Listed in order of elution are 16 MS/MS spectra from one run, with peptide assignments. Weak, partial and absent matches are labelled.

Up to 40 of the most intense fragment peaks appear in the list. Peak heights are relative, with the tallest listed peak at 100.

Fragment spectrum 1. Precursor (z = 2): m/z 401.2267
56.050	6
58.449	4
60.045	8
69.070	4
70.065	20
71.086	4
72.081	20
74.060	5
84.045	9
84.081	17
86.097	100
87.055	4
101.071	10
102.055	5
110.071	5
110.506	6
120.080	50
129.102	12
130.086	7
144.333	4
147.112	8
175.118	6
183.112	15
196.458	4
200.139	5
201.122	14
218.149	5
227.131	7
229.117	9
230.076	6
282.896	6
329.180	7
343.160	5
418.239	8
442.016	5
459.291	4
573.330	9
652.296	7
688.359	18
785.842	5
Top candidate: LDNIQAK
Conf.: very likely
Elemental formula: C34H60N10O12; Calculated mass: 800.4392 Da; Mass error: -0.5 ppm
Ion assignments:
y1 147.112
y2 218.149
y4 459.291
y5 573.330
y6 688.359
b2 229.117
b3 343.160
y1-H2O 129.102
y1-NH3 130.086
y2-H2O 200.139
y3-NH3 329.180
a2 201.122
int DN 230.076
imm Q-NH3 84.045
imm K-NH3 84.081
imm L/I 86.097
imm N 87.055
imm Q 101.071

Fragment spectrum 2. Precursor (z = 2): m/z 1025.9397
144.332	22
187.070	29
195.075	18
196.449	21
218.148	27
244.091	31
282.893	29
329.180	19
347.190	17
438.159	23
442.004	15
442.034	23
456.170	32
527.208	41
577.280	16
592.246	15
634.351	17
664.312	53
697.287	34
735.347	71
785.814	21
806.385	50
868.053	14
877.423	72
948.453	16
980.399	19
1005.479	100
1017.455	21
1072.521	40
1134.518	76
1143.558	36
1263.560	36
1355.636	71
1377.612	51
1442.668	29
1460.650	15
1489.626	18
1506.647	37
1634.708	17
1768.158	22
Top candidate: ETGEGAENEEGAAAASTEEAK
Conf.: near certain
Elemental formula: C80H127N23O40; Calculated mass: 2049.8611 Da; Mass error: +1.8 ppm
Ion assignments:
y2 218.148
y3 347.190
y5 577.280
y6 664.312
y7 735.347
y8 806.385
y9 877.423
y10 948.453
y11 1005.479
y12 1134.518
y13 1263.560
y14 1377.612
y15 1506.647
y17 1634.708
y3-H2O 329.180
y15-NH3 1489.626
b5-H2O 456.170
b6-H2O 527.208
int GE 187.070
int EN 244.091

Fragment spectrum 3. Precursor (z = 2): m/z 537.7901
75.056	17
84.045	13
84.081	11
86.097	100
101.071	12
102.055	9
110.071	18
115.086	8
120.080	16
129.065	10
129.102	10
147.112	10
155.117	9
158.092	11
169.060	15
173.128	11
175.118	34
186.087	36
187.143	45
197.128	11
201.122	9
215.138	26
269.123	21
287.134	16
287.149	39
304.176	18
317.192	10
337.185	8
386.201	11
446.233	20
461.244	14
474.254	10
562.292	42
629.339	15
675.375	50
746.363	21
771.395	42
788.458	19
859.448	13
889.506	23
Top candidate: FRPIDEAAR
Conf.: near certain
Elemental formula: C47H75N15O14; Calculated mass: 1073.5618 Da; Mass error: +3.6 ppm
Ion assignments:
y1 175.118
y3 317.192
y4 446.233
y7 771.395
y7(2+) 386.201
b2 304.176
b5 629.339
y1-NH3 158.092
b2-NH3 287.149
imm E-H2O 84.045
imm L/I 86.097
imm E 102.055
imm F 120.080

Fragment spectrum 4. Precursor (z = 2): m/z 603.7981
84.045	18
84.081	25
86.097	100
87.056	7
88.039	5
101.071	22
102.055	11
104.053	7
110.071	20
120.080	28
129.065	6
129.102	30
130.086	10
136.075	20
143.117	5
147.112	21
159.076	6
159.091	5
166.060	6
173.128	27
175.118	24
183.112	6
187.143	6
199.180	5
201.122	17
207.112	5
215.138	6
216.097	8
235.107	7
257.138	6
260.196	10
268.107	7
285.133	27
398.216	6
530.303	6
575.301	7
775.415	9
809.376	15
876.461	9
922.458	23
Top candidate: FHLSSPDTFR
Conf.: very likely
Elemental formula: C55H79N15O16; Calculated mass: 1205.5829 Da; Mass error: -1.1 ppm
Ion assignments:
y1 175.118
y7 809.376
y8 922.458
b2 285.133
b3 398.216
a2 257.138
int LS-CO 173.128
int LS-H2O 183.112
int LS 201.122
imm L/I 86.097
imm D 88.039
imm H 110.071
imm F 120.080

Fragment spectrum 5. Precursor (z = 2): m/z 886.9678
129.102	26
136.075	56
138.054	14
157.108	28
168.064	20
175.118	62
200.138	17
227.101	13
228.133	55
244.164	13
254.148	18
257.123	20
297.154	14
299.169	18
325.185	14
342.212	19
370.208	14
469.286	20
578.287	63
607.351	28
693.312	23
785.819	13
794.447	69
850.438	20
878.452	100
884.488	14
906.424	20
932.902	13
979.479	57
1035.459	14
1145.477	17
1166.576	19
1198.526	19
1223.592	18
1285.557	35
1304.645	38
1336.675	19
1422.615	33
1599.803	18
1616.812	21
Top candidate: RQAIPLDENEGIYVR
Conf.: near certain
Elemental formula: C77H125N23O25; Calculated mass: 1771.9217 Da; Mass error: -0.4 ppm
Ion assignments:
y1 175.118
y5 607.351
y7 850.438
y8 979.479
y11 1304.645
y14 1616.812
b4 469.286
b7 794.447
b10 1166.576
b11 1223.592
b12 1336.675
y1-H2O 157.108
y14-NH3 1599.803
prec-NH3(2+) 878.452
imm Y 136.075

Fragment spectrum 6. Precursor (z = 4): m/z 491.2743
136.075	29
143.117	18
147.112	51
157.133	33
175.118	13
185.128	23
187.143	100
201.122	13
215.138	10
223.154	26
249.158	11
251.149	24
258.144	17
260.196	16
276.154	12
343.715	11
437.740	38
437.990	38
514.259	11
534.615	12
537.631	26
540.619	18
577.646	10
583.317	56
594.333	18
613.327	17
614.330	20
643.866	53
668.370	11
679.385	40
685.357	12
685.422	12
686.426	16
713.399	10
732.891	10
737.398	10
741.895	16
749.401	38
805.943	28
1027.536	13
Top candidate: TIHLSSIRPPRIEGEEK
Conf.: very likely
Elemental formula: C85H144N26O27; Calculated mass: 1961.0694 Da; Mass error: -0.7 ppm
Ion assignments:
y1 147.112
y2 276.154
y13(2+) 749.401
y14(2+) 805.943
y14(3+) 537.631
y15(3+) 583.317
y15(4+) 437.740
b2 215.138
y2-H2O 258.144
a2 187.143
y15(4+) iso1 437.990

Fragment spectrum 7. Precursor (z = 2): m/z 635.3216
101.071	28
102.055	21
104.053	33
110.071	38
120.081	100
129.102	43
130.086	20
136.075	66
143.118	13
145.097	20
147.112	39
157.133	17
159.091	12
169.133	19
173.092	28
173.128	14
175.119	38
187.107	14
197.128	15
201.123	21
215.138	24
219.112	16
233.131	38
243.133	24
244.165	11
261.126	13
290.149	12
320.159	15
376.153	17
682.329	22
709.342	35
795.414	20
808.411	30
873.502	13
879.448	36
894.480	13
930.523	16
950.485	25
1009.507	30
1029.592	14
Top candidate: TAFAAVFQQMR
Conf.: near certain
Elemental formula: C57H88N16O15S; Calculated mass: 1268.6336 Da; Mass error: -3.9 ppm
Ion assignments:
y1 175.119
y5 709.342
y6 808.411
y7 879.448
y8 950.485
b2 173.092
b3 320.159
a2 145.097
int AFA 290.149
imm Q 101.071
imm M 104.053
imm F 120.081

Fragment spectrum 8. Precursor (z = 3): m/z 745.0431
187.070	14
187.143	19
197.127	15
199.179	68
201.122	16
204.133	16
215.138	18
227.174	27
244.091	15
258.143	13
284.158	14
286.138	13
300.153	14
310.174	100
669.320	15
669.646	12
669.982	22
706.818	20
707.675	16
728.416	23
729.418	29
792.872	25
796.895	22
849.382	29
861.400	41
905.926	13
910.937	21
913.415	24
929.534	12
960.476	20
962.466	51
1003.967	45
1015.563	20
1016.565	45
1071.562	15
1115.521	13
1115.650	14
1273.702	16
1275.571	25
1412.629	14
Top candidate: LLGEVHC(+57.02)GSNVLREPFDYK
Conf.: very likely
Elemental formula: C99H153N27O30S; Calculated mass: 2232.0997 Da; Mass error: +3.5 ppm
Ion assignments:
y2 310.174
y5 669.320
y13(2+) 792.872
y14(2+) 861.400
y15(2+) 910.937
y17(2+) 1003.967
y17(3+) 669.646
b2 227.174
b17(2+) 962.466
a2 199.179
int GE 187.070
int GEV 286.138
int LGE 300.153
y17(3+) iso1 669.982

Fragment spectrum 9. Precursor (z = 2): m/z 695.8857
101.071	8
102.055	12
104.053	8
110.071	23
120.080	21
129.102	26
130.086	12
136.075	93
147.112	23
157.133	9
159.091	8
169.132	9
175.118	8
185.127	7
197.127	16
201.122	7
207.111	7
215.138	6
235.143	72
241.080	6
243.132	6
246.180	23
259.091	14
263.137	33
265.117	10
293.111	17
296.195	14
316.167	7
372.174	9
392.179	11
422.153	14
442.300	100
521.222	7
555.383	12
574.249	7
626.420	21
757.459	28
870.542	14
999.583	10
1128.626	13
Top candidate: VYEELMAIPVVK
Conf.: near certain
Elemental formula: C65H107N13O18S; Calculated mass: 1389.7578 Da; Mass error: -0.7 ppm
Ion assignments:
y1 147.112
y2 246.180
y4 442.300
y5 555.383
y6 626.420
y7 757.459
y8 870.542
y9 999.583
y10 1128.626
b2 263.137
b3 392.179
b4 521.222
y1-H2O 129.102
y1-NH3 130.086
a2 235.143
int AI-CO 157.133
int PV-CO 169.132
int AI 185.127
int PV 197.127
int EL-CO 215.138
int EE-H2O 241.080
int EL 243.132
int EE 259.091
int YE-CO 265.117
int YE 293.111
int PVV 296.195
int LMA 316.167
int EEL 372.174
int YEE 422.153
imm E 102.055
imm M 104.053
imm Y 136.075

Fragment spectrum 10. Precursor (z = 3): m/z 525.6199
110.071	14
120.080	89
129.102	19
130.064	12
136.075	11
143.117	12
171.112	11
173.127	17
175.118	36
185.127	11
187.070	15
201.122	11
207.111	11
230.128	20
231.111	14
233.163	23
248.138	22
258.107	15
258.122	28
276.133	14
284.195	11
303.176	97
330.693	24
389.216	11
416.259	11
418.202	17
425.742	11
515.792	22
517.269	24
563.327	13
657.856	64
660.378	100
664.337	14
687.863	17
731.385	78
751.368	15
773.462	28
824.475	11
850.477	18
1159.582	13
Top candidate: LSIRPWASFVDQR
Conf.: near certain
Elemental formula: C72H111N21O19; Calculated mass: 1573.8365 Da; Mass error: +0.9 ppm
Ion assignments:
y1 175.118
y2 303.176
y3 418.202
y4 517.269
y5 664.337
y6 751.368
y11(2+) 687.863
y12(2+) 731.385
b2 201.122
b7 824.475
a2 173.127
int WA-CO 230.128
int WA 258.122
imm F 120.080
Likely also present: QFLPFLQR [z=2] - b2 276.133, b3 389.216, y3 416.259, y4 563.327, y5 660.378, y6 773.462

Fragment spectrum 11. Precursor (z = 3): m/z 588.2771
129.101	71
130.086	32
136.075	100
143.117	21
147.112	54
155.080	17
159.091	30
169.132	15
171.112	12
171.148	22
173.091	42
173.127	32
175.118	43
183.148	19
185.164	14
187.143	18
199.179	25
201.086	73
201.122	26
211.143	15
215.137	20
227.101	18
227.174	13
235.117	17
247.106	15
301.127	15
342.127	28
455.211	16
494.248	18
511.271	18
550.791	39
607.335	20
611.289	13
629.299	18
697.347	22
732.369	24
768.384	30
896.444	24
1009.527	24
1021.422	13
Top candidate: HYLNTLYEYMNSSK
Conf.: very likely
Elemental formula: C79H115N19O25S; Calculated mass: 1761.8032 Da; Mass error: +3.5 ppm
Ion assignments:
y1 147.112
y8 1021.422
b2 301.127
b5 629.299
y1-H2O 129.101
y1-NH3 130.086
b5-H2O 611.289
imm Y 136.075

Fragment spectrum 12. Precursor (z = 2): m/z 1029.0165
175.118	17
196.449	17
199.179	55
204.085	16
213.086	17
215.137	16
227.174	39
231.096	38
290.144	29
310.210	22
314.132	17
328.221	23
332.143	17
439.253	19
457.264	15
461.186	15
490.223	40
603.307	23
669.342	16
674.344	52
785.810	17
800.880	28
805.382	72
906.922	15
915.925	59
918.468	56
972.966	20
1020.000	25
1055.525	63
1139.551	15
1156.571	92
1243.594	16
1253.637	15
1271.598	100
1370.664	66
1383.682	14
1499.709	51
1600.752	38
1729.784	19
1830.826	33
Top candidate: ILTETEVDTHLMALAERD
Conf.: near certain
Elemental formula: C87H145N23O32S; Calculated mass: 2056.0147 Da; Mass error: +1.8 ppm
Ion assignments:
y2 290.144
y4 490.223
y5 603.307
y6 674.344
y7 805.382
y8 918.468
y9 1055.525
y10 1156.571
y11 1271.598
y12 1370.664
y13 1499.709
y14 1600.752
y14(2+) 800.880
y15 1729.784
y16(2+) 915.925
b2 227.174
b3 328.221
b4 457.264
b10 1139.551
b12 1383.682
y16-H2O(2+) 906.922
b3-H2O 310.210
b4-H2O 439.253
b6-H2O 669.342
a2 199.179
prec-H2O(2+) 1020.000
int TE-H2O 213.086
int LT 215.137
int TE 231.096
int TET-H2O 314.132
int TET 332.143
int TETE 461.186

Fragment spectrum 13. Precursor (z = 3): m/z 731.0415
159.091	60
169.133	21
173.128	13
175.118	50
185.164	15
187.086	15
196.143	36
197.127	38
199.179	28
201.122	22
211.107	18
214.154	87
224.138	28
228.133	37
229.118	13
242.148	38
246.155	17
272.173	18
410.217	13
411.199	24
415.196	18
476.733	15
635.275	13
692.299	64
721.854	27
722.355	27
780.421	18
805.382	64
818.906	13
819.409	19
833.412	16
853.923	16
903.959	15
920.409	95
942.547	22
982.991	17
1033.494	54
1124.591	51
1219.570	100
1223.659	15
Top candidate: VQSAVSESFDQAHAVLYALR
Conf.: toss-up
Ion assignments:
y1 175.118
y8 942.547
y15(2+) 853.923
b2 228.133
b2-NH3 211.107
Likely also present: QIWIDLGMEEAR [z=2] - b2 242.148, y2 246.155, y6 692.299, y7 805.382, y8 920.409, y9 1033.494, y10 1219.570

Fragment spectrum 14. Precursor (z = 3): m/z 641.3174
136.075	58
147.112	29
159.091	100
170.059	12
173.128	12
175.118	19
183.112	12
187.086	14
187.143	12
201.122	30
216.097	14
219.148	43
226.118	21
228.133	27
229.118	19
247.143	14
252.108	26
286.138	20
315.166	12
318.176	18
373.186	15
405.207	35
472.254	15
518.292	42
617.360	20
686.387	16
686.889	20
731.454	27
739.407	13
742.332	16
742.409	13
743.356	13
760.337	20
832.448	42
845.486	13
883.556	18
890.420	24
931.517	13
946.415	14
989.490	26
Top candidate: NHPYTFWMNPQFVIK
Conf.: very likely
Elemental formula: C93H128N22O21S; Calculated mass: 1920.9345 Da; Mass error: -2.2 ppm
Ion assignments:
y1 147.112
y7 845.486
b2 252.108
b6 760.337
b7 946.415
y5-NH3 617.360
b6-H2O 742.332
int PQF 373.186
int PQFV 472.254
imm Y 136.075
imm W 159.091

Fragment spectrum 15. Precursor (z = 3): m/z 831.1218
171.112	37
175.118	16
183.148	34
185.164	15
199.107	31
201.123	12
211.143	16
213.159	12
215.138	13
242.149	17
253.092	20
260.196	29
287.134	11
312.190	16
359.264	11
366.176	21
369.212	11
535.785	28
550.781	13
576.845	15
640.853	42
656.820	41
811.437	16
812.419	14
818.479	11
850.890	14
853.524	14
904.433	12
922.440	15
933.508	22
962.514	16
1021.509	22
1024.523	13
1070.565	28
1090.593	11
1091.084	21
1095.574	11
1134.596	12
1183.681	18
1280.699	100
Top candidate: TPIGSLNGALSTVPLHDLC(+57.02)SVVIK
Conf.: very likely
Elemental formula: C110H187N29O34S; Calculated mass: 2490.3516 Da; Mass error: -3.2 ppm
Ion assignments:
y2 260.196
y3 359.264
y7 818.479
y8 933.508
y9 1070.565
y9(2+) 535.785
y11 1280.699
y11(2+) 640.853
y21(2+) 1090.593
b2 199.107
b3 312.190
b4 369.212
b12-NH3 1095.574
a2 171.112
int PI-CO 183.148
int VI-CO 185.164
int SL 201.123
int PI 211.143
int VI 213.159
int GAL 242.149
int HD 253.092
int LHD 366.176

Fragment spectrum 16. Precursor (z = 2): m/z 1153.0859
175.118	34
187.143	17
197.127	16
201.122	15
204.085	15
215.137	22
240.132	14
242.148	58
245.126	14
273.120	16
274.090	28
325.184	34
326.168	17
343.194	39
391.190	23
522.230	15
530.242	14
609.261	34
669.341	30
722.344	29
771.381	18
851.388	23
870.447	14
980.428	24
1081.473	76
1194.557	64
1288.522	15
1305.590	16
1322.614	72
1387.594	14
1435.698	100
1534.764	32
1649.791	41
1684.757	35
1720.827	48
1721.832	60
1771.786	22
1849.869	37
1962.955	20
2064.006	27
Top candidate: IQTLEADVLQLTEELSMSER
Conf.: near certain
Elemental formula: C97H165N25O37S; Calculated mass: 2304.1519 Da; Mass error: +2.3 ppm
Ion assignments:
y1 175.118
y3 391.190
y4 522.230
y5 609.261
y6 722.344
y7 851.388
y8 980.428
y9 1081.473
y10 1194.557
y11 1322.614
y12 1435.698
y13 1534.764
y14 1649.791
y15 1720.827
y16 1849.869
y17 1962.955
y18 2064.006
b2 242.148
b3 343.194
b7 771.381
b8 870.447
y11-NH3 1305.590
b3-H2O 325.184
b3-NH3 326.168
int TL-CO 187.143
int TL-H2O 197.127
int LS 201.122
int TL 215.137
y15 iso1 1721.832

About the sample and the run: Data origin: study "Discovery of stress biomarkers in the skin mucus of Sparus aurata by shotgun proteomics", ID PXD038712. Species: Sparus aurata. Sample conditions: material: skin mucus; treatment: hypoxia. The digest was prepared with trypsin. Tandem mass spectra were obtained on Q Exactive.